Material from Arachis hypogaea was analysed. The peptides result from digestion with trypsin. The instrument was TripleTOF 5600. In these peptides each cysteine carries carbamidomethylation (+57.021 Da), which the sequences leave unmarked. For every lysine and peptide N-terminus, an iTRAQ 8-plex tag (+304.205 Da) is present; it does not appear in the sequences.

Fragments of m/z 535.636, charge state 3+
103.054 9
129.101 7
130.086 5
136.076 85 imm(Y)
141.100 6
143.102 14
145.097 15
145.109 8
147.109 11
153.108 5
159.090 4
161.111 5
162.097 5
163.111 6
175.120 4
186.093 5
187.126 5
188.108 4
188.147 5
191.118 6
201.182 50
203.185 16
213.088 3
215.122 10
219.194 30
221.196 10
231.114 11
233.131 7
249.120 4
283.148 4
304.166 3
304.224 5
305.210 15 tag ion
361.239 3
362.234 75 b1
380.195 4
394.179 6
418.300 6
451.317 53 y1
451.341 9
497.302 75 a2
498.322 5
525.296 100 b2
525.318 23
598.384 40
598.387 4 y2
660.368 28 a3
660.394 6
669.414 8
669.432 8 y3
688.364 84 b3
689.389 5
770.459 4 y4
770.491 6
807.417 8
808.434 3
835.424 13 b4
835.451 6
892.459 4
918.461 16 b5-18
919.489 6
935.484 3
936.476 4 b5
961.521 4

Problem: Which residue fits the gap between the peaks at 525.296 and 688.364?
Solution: They sit 163.068 apart, and that matches tyrosine (Y) (residue mass 163.063).

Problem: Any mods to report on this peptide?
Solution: Negative.

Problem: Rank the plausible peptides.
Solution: {"GYYFTAFK": 0.99}

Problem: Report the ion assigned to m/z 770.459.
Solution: Identity of m/z 770.459: y4 - the last 4 residues (TAFK), charge 1+.

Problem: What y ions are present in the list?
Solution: y1, y2, y3 and y4.

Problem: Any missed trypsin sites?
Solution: None.

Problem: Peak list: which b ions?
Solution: b1, b2, b3, b4 and b5.